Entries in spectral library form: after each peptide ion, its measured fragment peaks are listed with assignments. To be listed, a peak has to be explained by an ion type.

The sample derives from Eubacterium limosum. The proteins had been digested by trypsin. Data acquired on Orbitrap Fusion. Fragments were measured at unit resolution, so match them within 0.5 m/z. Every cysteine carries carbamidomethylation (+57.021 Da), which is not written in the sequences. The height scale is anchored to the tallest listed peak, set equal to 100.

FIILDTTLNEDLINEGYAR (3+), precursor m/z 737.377
355.3 21 y6++
409.4 32 y3
466.3 54 y4
467.1 20 y4 M+1
602.4 24 b5
709.4 100 y6
710.3 50 y6 M+1
751.7 26 b13++
805.2 26 y14++
822.4 64 y7
862.6 27 y15++
873.1 49 b15++
901.8 36 b16++
975.8 33 y17++
983.0 21 b17++
1018.8 25 b18++
1275.7 33 b11
1276.7 26 b11 M+1
1388.8 37 b12
1389.8 21 b12 M+1
Est. probability: 0.90